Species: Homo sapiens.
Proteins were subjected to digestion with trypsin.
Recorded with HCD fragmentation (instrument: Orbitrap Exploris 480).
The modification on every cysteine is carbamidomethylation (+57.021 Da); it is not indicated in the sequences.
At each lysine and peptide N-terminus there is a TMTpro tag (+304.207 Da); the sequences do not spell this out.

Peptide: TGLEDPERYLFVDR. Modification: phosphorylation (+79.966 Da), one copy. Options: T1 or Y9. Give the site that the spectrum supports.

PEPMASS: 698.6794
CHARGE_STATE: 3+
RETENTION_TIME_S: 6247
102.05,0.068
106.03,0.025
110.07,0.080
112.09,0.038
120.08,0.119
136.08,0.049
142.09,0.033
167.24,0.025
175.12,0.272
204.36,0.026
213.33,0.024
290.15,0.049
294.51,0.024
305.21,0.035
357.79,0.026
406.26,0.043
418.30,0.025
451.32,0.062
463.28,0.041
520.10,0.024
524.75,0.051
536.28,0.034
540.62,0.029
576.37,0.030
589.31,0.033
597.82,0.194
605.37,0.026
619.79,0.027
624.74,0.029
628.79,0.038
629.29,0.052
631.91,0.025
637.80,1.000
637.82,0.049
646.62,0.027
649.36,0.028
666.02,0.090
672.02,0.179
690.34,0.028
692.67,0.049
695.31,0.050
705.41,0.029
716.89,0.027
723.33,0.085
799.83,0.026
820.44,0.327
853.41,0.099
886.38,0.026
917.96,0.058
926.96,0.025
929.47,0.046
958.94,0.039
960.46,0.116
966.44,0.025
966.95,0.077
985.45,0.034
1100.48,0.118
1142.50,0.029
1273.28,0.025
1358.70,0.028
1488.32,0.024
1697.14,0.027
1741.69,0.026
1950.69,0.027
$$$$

Site: Y9. Peptide: TGLEDPERY[Phospho]LFVDR. Modification at Y9 explains y7 2+ at 524.75, y9 2+ at 637.80 and b5 at 820.44; modification at T1 does not.

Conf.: 99%
Peak annotations: [(102.05, "imm. E"), (112.09, "imm. R-NH3"), (120.08, "imm. F"), (136.08, "imm. Y"), (175.12, "y1"), (290.15, "y2"), (305.21, "cleaved tag"), (406.26, "b1"), (463.28, "b2"), (524.75, "y7 2+"), (536.28, "y4"), (576.37, "b3"), (628.79, "y9-H2O 2+"), (629.29, "y9-NH3 2+"), (637.80, "y9 2+"), (649.36, "y5"), (666.02, "parent-H3PO4 3+"), (692.67, "parent-H2O 3+"), (695.31, "y10 2+"), (705.41, "b4"), (723.33, "b9 2+"), (820.44, "b5"), (853.41, "b11 2+"), (886.38, "int(PERY[Phospho]LF)"), (960.46, "b13 2+")]